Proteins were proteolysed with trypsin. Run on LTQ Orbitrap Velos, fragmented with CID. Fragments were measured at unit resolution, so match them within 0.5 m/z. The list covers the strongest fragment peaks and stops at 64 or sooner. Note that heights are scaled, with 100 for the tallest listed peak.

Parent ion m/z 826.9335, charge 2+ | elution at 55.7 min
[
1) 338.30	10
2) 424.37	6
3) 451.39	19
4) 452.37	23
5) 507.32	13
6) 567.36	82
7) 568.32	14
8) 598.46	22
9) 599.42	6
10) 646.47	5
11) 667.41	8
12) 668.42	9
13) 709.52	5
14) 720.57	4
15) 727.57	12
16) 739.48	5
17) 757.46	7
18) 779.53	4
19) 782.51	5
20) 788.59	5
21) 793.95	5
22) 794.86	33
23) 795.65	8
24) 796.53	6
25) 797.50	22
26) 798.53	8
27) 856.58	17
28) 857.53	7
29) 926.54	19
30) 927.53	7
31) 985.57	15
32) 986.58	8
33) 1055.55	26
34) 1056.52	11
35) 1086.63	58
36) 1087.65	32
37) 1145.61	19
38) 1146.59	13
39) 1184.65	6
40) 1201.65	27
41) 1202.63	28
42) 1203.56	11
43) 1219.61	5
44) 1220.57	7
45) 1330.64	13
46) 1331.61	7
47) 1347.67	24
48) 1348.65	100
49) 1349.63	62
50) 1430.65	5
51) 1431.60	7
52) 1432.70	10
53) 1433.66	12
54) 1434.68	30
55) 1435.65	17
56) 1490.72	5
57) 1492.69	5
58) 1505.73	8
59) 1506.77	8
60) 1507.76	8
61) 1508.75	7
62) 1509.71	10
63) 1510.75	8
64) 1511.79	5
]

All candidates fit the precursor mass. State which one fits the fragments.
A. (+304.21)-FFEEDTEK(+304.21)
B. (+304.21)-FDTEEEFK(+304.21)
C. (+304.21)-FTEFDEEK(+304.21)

B: (+304.21)-FDTEEEFK(+304.21). Number of matched b and y ions: 7 for A, 14 for B and 5 for C.

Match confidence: 99%
Marked peaks: 424.37: a1, 451.39: y1, 452.37: b1, 567.36: b2, 568.32: b2 M+1, 598.46: y2, 599.42: y2 M+1, 668.42: b3, 709.52: y3-H2O, 727.57: y3, 779.53: b4-H2O, 797.50: b4, 798.53: b4 M+1, 856.58: y4, 857.53: y4 M+1, 926.54: b5, 927.53: b5 M+1, 985.57: y5, 986.58: y5 M+1, 1055.55: b6, 1056.52: b6 M+1, 1086.63: y6, 1087.65: y6 M+1, 1201.65: y7, 1202.63: b7, 1203.56: b7 M+1